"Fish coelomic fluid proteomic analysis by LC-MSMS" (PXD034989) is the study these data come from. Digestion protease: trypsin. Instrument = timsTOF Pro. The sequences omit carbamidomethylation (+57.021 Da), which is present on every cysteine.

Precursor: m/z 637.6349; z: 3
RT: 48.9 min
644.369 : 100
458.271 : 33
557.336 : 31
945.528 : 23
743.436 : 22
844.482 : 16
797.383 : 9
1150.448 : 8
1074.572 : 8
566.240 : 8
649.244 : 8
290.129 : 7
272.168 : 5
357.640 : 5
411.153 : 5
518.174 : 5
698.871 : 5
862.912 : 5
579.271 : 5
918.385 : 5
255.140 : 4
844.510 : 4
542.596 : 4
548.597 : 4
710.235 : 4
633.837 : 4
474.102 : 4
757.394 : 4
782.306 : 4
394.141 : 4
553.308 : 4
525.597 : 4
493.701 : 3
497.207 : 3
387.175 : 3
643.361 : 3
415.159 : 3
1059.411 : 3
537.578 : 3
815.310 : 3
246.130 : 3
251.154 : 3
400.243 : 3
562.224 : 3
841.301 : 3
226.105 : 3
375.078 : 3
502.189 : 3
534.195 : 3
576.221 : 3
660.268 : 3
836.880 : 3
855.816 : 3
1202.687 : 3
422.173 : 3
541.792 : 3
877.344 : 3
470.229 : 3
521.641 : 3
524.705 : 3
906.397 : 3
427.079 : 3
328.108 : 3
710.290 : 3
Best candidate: WMDEM[+15.9949]KETTVSVSVPR, probability 0.90 or WM[+15.9949]DEMKETTVSVSVPR, probability 0.05
Molecular formula: C81H131N21O28S2 | From protein: Antithrombin-III (serpinc1, A0A8D0D527) | Neutral mass: 1909.883 Da | Residues whose order the peaks leave open: D3-K6, S13-V14, P15-R16
Peak identities (best match): 255.140 is y2-NH3, 272.168 is y2, 290.129 is a2, 458.271 is y4, 557.336 is y5, 576.221 is b9-NH3(2+), 644.369 is y6, 743.436 is y7, 797.383 is y14(2+), 844.482 is y8, 862.912 is y15(2+), 945.528 is y9, 1074.572 is y10, 1150.448 is b9-H2O